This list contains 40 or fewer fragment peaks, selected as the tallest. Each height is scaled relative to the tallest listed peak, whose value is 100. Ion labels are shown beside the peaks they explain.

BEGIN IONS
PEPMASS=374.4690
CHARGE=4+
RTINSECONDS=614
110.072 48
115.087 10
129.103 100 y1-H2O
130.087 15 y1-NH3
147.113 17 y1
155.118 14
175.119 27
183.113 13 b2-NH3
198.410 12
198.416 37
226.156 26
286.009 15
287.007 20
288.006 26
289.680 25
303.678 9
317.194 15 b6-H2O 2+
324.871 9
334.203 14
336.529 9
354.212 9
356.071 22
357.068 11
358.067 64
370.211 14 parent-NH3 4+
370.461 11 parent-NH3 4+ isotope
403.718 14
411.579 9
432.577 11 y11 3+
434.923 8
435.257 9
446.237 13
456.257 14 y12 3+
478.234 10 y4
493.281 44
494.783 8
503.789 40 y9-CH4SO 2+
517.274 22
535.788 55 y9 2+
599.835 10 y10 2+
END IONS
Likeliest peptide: KAPKPERLPPSM(ox)K (0.99)
Monoisotopic mass: 1493.8388 Da | Mass error: +5.4 ppm | Intensity explained: 38% | Neutral mass: 1493.847 Da | Order taken from the database: P5-P9, P10-M12

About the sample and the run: Sampled organism(s): Homo sapiens. The sample: strain: HEK293; material: cells; fraction: 06. The peptides come from proteins digested with trypsin. Precursors were fragmented using HCD.